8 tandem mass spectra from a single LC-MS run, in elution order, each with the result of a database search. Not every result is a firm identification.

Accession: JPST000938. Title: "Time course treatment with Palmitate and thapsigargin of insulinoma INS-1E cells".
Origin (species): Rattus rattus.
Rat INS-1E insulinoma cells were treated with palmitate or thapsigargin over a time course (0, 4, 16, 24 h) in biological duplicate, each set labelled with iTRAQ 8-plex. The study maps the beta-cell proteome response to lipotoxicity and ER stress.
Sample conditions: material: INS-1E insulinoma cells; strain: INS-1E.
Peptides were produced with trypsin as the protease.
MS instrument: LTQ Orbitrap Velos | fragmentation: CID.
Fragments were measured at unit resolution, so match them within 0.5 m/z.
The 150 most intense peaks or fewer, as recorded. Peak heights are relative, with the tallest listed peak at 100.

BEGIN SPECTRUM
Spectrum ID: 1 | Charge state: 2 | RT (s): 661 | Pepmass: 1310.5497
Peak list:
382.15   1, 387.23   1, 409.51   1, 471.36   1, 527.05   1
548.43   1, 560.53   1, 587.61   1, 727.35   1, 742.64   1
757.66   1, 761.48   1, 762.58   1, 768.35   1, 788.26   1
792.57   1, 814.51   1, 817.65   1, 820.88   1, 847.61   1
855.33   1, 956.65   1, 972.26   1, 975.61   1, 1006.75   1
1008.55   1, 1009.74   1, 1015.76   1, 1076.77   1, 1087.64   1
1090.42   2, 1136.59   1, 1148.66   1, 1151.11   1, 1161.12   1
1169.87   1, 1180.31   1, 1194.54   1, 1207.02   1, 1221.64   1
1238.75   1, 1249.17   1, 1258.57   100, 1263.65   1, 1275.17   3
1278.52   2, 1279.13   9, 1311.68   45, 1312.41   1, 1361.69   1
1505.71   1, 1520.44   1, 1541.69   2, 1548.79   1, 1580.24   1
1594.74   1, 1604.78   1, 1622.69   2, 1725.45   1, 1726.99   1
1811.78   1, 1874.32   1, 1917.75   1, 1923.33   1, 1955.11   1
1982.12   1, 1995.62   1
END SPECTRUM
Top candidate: no reliable match

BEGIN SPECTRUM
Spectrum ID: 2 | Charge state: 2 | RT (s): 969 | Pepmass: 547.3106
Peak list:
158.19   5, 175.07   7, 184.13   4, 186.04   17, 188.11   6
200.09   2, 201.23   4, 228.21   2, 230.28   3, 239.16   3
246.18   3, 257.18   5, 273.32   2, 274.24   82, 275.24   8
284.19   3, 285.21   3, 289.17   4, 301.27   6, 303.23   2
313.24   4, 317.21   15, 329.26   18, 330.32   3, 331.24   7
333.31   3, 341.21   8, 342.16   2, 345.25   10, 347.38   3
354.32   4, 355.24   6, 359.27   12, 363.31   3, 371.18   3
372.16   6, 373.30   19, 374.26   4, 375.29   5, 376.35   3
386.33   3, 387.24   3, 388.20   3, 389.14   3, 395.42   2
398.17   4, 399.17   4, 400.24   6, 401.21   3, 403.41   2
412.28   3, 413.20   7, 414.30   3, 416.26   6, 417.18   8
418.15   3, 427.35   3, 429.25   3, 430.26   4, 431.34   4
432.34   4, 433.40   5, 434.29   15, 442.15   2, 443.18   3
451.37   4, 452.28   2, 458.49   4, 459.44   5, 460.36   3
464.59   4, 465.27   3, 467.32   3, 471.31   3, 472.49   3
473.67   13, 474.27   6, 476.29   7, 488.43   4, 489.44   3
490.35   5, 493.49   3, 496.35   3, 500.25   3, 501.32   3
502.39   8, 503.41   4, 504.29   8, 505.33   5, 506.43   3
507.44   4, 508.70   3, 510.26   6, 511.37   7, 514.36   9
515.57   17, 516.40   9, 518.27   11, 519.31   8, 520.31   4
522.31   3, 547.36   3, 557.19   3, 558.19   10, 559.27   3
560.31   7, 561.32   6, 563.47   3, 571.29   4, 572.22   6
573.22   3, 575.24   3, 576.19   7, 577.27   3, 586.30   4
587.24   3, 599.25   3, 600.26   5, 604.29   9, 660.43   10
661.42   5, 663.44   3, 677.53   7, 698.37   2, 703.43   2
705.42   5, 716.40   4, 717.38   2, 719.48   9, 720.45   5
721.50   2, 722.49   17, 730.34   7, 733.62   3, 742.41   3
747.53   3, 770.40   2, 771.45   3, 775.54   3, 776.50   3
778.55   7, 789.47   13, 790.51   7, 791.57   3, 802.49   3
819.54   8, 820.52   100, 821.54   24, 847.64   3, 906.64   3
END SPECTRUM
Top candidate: unassigned

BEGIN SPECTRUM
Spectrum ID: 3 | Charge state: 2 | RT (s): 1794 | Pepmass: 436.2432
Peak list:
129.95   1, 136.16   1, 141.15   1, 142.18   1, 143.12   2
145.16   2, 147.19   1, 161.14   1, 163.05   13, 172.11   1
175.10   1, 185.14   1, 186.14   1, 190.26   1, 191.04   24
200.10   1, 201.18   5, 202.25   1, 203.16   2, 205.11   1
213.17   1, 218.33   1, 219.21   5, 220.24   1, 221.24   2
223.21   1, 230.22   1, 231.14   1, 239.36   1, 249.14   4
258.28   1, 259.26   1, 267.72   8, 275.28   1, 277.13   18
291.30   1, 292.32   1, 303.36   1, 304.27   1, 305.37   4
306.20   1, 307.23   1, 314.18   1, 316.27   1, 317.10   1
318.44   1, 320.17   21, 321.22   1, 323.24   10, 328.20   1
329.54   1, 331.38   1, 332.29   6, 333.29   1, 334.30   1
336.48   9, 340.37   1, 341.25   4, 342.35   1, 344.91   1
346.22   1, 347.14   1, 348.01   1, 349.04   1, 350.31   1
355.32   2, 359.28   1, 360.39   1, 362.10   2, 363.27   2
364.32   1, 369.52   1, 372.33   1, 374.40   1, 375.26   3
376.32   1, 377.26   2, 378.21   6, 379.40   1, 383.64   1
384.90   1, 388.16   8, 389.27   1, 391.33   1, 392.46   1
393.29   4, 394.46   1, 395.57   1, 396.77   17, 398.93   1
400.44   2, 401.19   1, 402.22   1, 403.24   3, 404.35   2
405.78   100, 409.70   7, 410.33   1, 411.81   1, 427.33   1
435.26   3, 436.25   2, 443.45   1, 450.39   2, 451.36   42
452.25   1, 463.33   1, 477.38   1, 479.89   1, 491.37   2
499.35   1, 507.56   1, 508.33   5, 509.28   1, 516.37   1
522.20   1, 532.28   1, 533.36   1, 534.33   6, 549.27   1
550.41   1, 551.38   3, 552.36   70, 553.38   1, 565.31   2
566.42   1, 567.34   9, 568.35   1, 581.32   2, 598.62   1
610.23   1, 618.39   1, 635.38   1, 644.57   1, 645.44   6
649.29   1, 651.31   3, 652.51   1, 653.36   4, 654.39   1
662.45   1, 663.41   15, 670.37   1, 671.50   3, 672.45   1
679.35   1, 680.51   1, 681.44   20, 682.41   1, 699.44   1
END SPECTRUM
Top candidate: unassigned

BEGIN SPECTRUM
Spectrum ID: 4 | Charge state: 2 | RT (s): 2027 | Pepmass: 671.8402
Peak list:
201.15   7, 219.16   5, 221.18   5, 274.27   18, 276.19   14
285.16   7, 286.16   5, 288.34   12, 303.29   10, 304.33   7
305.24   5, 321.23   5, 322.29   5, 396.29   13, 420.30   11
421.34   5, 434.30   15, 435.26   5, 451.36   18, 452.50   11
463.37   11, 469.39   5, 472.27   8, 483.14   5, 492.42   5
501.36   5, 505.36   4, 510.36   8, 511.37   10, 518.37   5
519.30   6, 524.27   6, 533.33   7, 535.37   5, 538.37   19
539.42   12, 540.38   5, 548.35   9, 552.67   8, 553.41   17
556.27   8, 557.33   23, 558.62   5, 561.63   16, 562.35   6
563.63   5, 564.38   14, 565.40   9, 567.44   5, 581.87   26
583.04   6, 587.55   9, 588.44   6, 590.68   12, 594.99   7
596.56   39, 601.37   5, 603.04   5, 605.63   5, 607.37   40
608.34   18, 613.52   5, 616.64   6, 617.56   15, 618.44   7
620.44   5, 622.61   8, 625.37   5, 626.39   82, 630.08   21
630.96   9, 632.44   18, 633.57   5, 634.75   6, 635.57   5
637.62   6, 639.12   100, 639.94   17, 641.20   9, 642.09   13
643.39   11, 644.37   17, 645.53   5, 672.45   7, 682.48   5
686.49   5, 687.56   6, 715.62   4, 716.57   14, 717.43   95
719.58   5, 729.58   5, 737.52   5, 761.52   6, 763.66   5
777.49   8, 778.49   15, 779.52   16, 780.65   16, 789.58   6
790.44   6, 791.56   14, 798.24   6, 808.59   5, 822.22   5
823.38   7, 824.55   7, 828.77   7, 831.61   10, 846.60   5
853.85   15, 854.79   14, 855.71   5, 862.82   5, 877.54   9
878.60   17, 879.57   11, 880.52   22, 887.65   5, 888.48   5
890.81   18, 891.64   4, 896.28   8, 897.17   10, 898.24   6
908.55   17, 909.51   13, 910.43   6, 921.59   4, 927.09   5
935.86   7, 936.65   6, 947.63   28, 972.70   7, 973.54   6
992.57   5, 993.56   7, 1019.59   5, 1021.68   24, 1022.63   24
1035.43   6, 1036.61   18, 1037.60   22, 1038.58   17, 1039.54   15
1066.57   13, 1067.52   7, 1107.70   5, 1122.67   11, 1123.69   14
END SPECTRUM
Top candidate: no confident match

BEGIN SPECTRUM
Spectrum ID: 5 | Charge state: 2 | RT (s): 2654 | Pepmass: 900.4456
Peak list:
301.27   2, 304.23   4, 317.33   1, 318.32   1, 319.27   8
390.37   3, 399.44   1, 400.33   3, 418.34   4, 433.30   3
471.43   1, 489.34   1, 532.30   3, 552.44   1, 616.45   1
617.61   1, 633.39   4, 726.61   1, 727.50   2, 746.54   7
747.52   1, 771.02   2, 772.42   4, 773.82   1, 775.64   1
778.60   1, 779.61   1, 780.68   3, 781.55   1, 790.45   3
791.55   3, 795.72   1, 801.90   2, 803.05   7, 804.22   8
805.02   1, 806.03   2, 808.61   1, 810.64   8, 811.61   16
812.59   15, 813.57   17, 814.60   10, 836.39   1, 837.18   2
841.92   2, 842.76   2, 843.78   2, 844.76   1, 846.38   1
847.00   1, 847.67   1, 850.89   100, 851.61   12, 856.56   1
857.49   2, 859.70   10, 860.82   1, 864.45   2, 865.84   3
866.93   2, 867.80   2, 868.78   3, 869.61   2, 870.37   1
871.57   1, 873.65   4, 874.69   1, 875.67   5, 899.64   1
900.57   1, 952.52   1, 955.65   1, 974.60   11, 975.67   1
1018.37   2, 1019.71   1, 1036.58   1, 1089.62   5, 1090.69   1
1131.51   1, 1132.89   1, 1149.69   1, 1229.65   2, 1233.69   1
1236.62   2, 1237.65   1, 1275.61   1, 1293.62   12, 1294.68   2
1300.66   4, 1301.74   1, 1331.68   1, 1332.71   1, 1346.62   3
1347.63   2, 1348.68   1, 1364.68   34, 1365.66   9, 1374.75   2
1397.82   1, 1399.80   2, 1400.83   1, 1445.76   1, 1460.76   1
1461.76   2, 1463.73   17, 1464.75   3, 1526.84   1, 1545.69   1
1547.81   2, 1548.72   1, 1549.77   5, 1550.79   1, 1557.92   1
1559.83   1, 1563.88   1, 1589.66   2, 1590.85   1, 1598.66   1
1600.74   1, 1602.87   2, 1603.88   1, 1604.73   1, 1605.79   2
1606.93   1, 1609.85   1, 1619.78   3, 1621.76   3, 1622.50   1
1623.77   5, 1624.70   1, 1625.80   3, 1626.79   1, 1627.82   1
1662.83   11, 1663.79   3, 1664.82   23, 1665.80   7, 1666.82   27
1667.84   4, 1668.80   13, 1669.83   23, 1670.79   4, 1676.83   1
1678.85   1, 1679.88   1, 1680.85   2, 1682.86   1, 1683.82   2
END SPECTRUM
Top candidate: no peptide assigned

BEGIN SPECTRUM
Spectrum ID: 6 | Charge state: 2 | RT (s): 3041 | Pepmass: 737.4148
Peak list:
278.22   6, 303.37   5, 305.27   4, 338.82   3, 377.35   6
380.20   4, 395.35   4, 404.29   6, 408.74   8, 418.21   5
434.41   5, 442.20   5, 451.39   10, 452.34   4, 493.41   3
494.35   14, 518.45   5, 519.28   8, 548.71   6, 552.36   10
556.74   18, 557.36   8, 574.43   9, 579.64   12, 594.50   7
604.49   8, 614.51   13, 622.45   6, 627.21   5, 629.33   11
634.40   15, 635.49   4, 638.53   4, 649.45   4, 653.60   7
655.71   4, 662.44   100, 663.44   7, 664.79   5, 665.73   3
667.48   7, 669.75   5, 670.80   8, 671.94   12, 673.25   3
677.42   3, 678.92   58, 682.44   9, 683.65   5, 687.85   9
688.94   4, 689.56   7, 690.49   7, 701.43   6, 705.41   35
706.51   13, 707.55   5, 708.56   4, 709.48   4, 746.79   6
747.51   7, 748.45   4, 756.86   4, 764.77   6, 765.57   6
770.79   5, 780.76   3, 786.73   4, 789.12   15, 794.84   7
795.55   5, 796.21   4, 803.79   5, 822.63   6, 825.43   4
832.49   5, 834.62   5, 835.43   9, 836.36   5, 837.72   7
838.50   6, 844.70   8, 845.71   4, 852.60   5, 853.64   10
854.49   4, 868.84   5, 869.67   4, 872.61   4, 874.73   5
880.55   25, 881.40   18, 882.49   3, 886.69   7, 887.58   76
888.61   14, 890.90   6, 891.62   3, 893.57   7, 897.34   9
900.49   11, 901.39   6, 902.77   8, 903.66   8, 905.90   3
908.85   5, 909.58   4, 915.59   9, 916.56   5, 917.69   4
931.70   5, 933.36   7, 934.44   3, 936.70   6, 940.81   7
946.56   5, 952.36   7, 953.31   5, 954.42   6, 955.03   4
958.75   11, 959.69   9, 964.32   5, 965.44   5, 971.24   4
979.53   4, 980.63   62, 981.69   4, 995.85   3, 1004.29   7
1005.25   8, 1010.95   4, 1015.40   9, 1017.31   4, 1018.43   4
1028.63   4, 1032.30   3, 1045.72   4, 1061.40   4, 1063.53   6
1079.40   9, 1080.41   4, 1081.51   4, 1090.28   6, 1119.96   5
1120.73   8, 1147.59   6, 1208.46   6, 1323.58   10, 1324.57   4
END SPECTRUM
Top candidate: unassigned

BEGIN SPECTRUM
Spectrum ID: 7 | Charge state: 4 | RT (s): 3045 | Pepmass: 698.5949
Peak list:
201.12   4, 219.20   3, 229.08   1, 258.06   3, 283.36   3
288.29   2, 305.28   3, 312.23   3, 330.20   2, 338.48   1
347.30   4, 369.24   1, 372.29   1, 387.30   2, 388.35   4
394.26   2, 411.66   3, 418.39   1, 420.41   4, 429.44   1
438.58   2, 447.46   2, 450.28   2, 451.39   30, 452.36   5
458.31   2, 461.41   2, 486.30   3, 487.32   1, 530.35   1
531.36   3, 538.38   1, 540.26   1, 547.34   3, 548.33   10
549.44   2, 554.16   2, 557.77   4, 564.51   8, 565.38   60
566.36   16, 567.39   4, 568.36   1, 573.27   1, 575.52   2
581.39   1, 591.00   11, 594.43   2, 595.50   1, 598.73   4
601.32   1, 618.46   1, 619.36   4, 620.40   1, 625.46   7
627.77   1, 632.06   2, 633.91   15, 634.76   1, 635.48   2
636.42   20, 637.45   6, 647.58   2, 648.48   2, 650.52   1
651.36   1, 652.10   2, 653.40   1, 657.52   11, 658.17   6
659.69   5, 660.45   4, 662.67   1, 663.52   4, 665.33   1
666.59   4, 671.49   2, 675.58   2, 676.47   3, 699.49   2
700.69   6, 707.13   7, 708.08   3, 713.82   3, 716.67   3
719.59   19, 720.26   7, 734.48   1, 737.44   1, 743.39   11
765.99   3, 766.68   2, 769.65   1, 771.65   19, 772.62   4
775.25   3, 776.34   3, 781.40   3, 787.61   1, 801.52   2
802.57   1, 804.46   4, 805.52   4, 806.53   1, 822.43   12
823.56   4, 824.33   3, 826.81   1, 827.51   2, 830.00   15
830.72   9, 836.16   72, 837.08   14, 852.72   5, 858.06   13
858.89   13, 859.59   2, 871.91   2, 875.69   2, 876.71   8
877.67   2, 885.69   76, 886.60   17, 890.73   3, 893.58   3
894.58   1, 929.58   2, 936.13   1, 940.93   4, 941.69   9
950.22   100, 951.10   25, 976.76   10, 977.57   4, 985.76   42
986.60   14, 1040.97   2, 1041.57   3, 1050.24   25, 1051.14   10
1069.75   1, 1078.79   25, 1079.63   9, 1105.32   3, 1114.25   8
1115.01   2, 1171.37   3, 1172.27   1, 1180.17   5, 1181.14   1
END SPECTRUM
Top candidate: no peptide assigned

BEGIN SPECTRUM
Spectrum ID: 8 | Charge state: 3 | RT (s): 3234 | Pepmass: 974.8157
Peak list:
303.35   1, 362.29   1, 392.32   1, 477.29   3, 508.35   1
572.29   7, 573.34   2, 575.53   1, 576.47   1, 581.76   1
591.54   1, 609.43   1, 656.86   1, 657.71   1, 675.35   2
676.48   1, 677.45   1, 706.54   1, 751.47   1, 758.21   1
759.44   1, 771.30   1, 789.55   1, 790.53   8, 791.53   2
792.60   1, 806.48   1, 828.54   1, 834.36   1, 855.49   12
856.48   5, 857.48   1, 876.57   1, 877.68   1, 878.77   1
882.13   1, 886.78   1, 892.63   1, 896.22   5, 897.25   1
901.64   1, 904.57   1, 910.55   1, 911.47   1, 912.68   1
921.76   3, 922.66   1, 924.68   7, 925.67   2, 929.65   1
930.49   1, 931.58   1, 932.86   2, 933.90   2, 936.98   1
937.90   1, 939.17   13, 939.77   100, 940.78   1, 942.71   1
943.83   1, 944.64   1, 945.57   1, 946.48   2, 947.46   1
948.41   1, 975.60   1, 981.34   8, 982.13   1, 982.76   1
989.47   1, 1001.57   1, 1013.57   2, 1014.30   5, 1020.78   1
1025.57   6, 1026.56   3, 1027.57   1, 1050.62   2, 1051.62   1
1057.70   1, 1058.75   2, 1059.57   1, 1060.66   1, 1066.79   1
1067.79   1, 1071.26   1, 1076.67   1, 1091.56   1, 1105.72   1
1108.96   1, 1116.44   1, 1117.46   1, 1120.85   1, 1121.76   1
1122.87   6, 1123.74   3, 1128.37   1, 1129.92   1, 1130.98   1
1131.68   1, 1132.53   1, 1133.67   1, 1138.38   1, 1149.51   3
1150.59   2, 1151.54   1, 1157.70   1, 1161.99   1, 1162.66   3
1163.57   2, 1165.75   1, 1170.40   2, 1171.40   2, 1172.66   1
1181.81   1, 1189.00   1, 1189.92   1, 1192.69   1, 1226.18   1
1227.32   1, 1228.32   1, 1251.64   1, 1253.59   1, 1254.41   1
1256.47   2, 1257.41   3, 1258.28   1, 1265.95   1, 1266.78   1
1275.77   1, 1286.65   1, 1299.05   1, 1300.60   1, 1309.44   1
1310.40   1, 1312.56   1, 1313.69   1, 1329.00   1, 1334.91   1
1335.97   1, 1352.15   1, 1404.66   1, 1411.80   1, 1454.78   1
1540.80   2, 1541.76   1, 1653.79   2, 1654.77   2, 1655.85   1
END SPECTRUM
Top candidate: no confident match